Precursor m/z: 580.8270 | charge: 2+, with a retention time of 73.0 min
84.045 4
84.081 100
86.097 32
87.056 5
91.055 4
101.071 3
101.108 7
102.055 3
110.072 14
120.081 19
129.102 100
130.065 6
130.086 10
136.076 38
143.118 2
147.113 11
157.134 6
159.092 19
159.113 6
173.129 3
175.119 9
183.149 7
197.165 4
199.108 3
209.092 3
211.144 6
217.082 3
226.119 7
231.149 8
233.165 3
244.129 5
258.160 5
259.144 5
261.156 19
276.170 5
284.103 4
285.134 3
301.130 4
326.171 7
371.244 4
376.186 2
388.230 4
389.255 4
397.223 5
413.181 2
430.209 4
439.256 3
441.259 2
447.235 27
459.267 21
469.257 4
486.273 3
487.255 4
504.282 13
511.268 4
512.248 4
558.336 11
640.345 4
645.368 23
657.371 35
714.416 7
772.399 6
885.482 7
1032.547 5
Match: KFLDPIWNK
Confidence: 99%
Molecular formula: C57H85N13O13 | Calculated mass: 1159.6390 Da | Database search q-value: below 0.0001 | Protein: GDH/6PGL endoplasmic bifunctional protein (h6pd, A0A8P4G5N0) | Location: 228-236 | Protein's organism: Dicentrarchus labrax
Fragment annotation: 147.113 is y1, 261.156 is y2, 447.235 is y3, 657.371 is y5, 772.399 is y6, 885.482 is y7, 1032.547 is y8, 276.170 is b2, 389.255 is b3, 504.282 is b4, 714.416 is b6, 129.102 is y1-H2O, 130.086 is y1-NH3, 244.129 is y2-NH3, 430.209 is y3-NH3, 640.345 is y5-NH3, 258.160 is b2-H2O, 259.144 is b2-NH3, 371.244 is b3-H2O, 486.273 is b4-H2O, 487.255 is b4-NH3, 101.108 is a1, 326.171 is internal LDP, 376.186 is internal FLD, 397.223 is internal PIW, 439.256 is internal LDPI, 511.268 is internal PIWN, 512.248 is internal DPIW, 84.081 is K-NH3 immonium, 86.097 is L/I immonium, 87.056 is N immonium, 120.081 is F immonium, 159.092 is W immonium
Another precursor seems to contribute: ALFHMENSYSVANVR/3 at m/z 579.95, with 175.119 is y1, 388.230 is y3, 459.267 is y4, 469.257 is b4, 558.336 is y5, 645.368 is y6

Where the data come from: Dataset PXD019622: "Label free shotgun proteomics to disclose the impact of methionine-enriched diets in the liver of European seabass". The sample is from Dicentrarchus labrax. The sample: material: liver; time: 85 days of feeding. The protease here was trypsin. Measurements were performed with Q Exactive as the instrument.